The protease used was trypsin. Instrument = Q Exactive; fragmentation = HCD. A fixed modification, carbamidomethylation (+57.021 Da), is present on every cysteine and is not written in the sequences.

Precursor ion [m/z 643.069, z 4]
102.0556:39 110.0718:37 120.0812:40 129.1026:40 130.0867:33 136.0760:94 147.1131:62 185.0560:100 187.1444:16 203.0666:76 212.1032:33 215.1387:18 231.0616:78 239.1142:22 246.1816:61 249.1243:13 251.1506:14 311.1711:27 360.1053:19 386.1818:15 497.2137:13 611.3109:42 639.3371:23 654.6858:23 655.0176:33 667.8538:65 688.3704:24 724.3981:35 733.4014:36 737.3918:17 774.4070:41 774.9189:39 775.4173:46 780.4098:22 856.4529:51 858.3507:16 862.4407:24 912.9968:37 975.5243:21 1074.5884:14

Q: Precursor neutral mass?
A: 2568.247 Da. Working: subtract the proton mass 1.00728 from the m/z, then multiply by 4.

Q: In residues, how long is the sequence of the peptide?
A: Number of residues: 21.

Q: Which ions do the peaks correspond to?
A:
147.1131: y1
246.1816: y2
639.3371: y5
611.3109: y10²⁺
667.8538: y11²⁺
724.3981: y12²⁺
774.9189: y13²⁺
856.4529: y14²⁺
912.9968: y15²⁺
654.6858: y16³⁺
688.3704: y17³⁺
737.3918: y18³⁺
780.4098: y19³⁺
231.0616: b2
360.1053: b3
129.1026: y1-H2O
130.0867: y1-NH3
311.1711: y5-H2O²⁺
203.0666: a2
187.1444: int(TL-CO)
215.1387: int(TL)
239.1142: int(TH)
249.1243: int(FT)
251.1506: int(HL)
386.1818: int(FTH)
102.0556: imm(E)
110.0718: imm(H)
120.0812: imm(F)
136.0760: imm(Y)
655.0176: y16³⁺ isotope
775.4173: y13²⁺ isotope

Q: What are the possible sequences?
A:
* DDEFTHLYTLIVRPDN(deam)TYEVK 95%